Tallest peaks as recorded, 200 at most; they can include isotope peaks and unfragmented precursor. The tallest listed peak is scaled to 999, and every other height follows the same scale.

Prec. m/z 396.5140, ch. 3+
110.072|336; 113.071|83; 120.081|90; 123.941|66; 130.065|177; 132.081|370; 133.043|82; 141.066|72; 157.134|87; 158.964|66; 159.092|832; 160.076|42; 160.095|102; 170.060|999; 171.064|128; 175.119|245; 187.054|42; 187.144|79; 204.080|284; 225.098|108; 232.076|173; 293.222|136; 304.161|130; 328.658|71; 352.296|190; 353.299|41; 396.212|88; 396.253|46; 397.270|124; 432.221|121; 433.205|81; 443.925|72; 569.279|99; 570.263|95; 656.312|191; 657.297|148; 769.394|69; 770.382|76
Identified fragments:
ion	m/z
y1	175.119
y2	304.161
y3	433.205
y4	570.263
y5	657.297
y6	770.382
Imm-H	110.072
Imm-C(cam)	133.043
Imm-W	159.092
Imm-W iso1	160.095
Proposed sequence: WC(+57.02)ALSHQ(+0.98)ER (confidence 65%)
Precursor neutral mass: 1186.520 Da

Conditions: The sample was obtained from Rattus norvegicus. Protease for the digest: trypsin.